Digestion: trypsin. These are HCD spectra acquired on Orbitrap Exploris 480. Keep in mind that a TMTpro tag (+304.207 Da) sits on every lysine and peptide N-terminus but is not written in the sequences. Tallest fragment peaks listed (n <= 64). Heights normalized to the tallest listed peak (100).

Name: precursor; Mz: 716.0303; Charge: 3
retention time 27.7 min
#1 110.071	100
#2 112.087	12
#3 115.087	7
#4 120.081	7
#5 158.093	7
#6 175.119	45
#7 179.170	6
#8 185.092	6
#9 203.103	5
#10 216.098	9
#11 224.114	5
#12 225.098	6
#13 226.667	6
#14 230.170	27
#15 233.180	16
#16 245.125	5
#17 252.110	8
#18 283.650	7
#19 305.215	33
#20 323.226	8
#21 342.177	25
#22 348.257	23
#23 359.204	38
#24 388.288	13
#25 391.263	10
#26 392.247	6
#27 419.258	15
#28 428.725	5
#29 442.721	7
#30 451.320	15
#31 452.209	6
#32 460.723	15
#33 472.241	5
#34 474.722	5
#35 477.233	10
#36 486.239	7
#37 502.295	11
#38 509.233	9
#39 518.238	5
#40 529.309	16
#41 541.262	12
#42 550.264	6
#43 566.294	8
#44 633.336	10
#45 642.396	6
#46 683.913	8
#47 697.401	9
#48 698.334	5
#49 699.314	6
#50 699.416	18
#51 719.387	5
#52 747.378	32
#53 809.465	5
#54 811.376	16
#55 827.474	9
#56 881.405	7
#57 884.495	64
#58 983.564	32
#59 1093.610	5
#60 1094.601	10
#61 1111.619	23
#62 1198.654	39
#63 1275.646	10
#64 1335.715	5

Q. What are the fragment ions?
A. 175.119 = y1 +R, 359.204 = y3 +PS, 529.309 = y5 +GI, 642.396 = y6 +I, 699.416 = y7 +G, 827.474 = y8 +Q, 884.495 = y9 +G, 983.564 = y10 +V, 1111.619 = y11 +Q, 1198.654 = y12 +S, 1335.715 = y13 +H, 419.258 = b1 +N, 566.294 = b2 +M(ox), 811.376 = b4 +MN, 474.722 = b5^2 +H, 518.238 = b6^2 +S, 158.093 = y1-17, 245.125 = y2-17, 342.177 = y3-17, 809.465 = y8-18, 1093.610 = y11-18, 1094.601 = y11-17, 502.295 = b2-64, 633.336 = b3-64, 747.378 = b4-64, 509.233 = b6-18^2, 391.263 = a1, 185.092 = internal-PS, 216.098 = internal-SQ, 224.114 = internal-NH-28, 225.098 = internal-HS, 252.110 = internal-NH, 110.071 = imm. H, 112.087 = imm. R-17, 305.215 = whole tag

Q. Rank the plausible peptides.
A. NM(ox)MNHSQVGQGIGIPSR, probability 98%

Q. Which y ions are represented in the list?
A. y1, y3, y5, y6, y7, y8, y9, y10, y11, y12 and y13.

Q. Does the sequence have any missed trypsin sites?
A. Zero missed sites.